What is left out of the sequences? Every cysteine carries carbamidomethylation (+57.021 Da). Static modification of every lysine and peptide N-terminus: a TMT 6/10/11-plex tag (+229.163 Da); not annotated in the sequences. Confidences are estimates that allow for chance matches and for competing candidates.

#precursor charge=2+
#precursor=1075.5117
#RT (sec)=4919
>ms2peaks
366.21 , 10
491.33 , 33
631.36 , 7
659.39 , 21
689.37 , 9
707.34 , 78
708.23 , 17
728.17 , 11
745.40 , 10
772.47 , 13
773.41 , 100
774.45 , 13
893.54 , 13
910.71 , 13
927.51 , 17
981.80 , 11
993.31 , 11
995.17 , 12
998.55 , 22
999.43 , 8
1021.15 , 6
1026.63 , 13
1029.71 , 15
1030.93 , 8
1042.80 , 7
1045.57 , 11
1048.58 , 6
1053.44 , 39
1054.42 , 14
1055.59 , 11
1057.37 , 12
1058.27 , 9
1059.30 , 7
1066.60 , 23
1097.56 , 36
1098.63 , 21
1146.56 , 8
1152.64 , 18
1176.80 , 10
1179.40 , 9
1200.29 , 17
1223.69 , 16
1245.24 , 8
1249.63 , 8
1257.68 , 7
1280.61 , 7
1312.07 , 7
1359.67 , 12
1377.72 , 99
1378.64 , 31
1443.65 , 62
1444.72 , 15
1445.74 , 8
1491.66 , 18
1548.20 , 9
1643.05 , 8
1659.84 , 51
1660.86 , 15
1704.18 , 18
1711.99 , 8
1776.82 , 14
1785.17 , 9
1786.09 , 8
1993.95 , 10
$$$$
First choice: TCPANPGAVCADSTSGLSR
Confidence: 0.99
Mods: only the fixed ones
Formula: C83[13C]4H145N26[15N]O32S2
Calculated mass: 2149.0095 Da
Error: -0.3 ppm
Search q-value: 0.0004
Protein match: Solute carrier organic anion transporter family member 4A1 (SLCO4A1, Q96BD0)
Location: 207-225
Taxon: Homo sapiens
Measured neutral mass: 2149.009 Da
Order taken from the database: P3-A4, A11-D12, S13-R19
Assigned peaks:
| m/z | ion |
|---|---|
| 707.34 | y7+ |
| 893.54 | y9+ |
| 1053.44 | y10+ |
| 1152.64 | y11+ |
| 1223.69 | y12+ |
| 1280.61 | y13+ |
| 1377.72 | y14+ |
| 1491.66 | y15+ |
| 1659.84 | y17+ |
| 910.71 | y18++ |
| 491.33 | b2+ |
| 659.39 | b4+ |
| 773.41 | b5+ |
| 927.51 | b7+ |
| 998.55 | b8+ |
| 1097.56 | b9+ |
| 1257.68 | b10+ |
| 1443.65 | b12+ |
| 1359.67 | y14-H2O+ |
| 631.36 | a4+ |
| 745.40 | a5+ |
| 689.37 | y7-H2O+ or y14++ |
| 1066.60 | parent-H2O++ |
| 708.23 | y7+ iso1 |
| 774.45 | b5+ iso1 |
| 999.43 | b8+ iso1 |
| 1054.42 | y10+ iso1 |
| 1098.63 | b9+ iso1 |
| 1378.64 | y14+ iso1 |
| 1444.72 | b12+ iso1 |
| 1660.86 | y17+ iso1 |

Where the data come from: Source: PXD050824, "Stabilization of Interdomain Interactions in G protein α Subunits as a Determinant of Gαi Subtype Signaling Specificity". Source species: Homo sapiens. The protein sample was treated with trypsin for digestion. How were the spectra acquired? On Orbitrap Fusion, using CID. Fragment m/z values are accurate only to about 0.5.